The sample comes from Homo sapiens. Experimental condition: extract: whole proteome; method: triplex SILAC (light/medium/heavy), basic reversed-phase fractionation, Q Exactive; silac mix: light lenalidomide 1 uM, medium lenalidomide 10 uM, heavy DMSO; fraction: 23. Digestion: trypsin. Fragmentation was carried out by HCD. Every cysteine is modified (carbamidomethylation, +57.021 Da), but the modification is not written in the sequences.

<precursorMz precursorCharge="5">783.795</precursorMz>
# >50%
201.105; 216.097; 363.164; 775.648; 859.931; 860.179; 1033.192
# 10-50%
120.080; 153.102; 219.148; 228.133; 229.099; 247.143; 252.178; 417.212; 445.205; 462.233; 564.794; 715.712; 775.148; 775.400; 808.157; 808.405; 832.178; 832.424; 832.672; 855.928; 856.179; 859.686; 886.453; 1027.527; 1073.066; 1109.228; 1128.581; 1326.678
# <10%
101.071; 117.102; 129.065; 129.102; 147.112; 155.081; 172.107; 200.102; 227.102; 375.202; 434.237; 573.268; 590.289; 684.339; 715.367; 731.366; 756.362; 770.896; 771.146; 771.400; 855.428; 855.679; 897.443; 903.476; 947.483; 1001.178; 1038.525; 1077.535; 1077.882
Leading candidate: TNFVQPMPGEGLRPSLPTQAHTTQPTPFKFNSNFK - 0.90
PTMs: none
Calculated mass: 3913.9574 Da
Share of listed intensity explained: 36%
Bonds covered: 10 of 34
From protein: E3 SUMO-protein ligase RanBP2 (RANBP2, P49792)
Location: 1004-1038
Species: Homo sapiens
Observed mass: 3913.939 Da
Explained peaks: y1 (147.112); y6 (756.362); y9 (1128.581); y9²⁺ (564.794); y11 (1326.678); y15²⁺ (897.443); y28³⁺ (1033.192); y30³⁺ (1109.228); b2 (216.097); b3 (363.164); b4 (462.233); b5 (590.289); y1-H2O (129.102); y18-H2O²⁺ (1038.525); b4-NH3 (445.205); b5-NH3 (573.268); a4 (434.237); internal-FVQ (375.202); imm. Q (101.071); imm. F (120.080)